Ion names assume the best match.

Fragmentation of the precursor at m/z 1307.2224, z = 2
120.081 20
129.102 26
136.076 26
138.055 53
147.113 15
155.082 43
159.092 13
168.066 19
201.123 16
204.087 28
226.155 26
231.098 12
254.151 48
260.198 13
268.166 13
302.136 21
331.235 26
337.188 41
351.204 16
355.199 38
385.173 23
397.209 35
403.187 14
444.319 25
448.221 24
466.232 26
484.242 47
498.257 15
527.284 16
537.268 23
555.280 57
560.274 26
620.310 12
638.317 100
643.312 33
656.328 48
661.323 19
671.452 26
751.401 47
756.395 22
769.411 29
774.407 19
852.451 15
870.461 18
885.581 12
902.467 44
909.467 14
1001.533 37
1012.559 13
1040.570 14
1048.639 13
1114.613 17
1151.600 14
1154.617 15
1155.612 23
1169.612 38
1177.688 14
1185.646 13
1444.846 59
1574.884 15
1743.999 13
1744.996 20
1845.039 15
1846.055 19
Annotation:
- 147.113: y1
- 260.198: y2
- 331.235: y3
- 444.319: y4
- 671.452: y6
- 885.581: y8
- 1048.639: y9
- 1177.688: y10
- 1444.846: y13
- 1743.999: y16
- 1845.039: y17
- 155.082: b2
- 254.151: b3
- 355.199: b4
- 484.242: b5
- 555.280: b6
- 656.328: b7
- 769.411: b8
- 870.461: b9
- 1040.570: b11
- 1169.612: b12
- 129.102: y1-H2O
- 337.188: b4-H2O
- 466.232: b5-H2O
- 537.268: b6-H2O
- 638.317: b7-H2O
- 751.401: b8-H2O
- 852.451: b9-H2O
- 909.467: b10-H2O
- 1151.600: b12-H2O
- 226.155: a3
- 527.284: a6
- 201.123: int(VT)
- 231.098: int(TE)
- 268.166: int(PGI)
- 302.136: int(TEA)
- 397.209: int(GLEP)
- 403.187: int(TEAT)
- 560.274: int(PGIEY)
- 661.323: int(PGIEYT)
- 136.076: Y immonium
- 1744.996: y16 M+1
- 1846.055: y17 M+1
Rank 1: PGVTEATITGLEPGIEYTIQVIALK
Probability correct: 99%
Chemical formula: C119H197N27O38; Monoisotopic mass: 2612.4313 Da; Matched intensity: 71%; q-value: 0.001; From protein: Fibronectin (FN1, A0A6J2CJR6); Residues: 2045-2069; Taxon: Zalophus californianus; Observed mass: 2612.430 Da; Order not shown by the fragments: P1-G2, G10-L11, P13-I15, T18-I19, Q20-V21

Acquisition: Derived from Zalophus californianus. Re-analysis of undepleted plasma from California sea lions with or without chronic domoic acid toxicosis, to find candidate protein markers of the disease. 31 plasma samples (14 with toxicosis, 17 without) were analysed in randomized order by label-free shotgun proteomics, with a pooled sample as technical replicate. Recorded for this sample: material: plasma, undepleted. The digestion used trypsin. Mass spectrometer used: Orbitrap Fusion Lumos.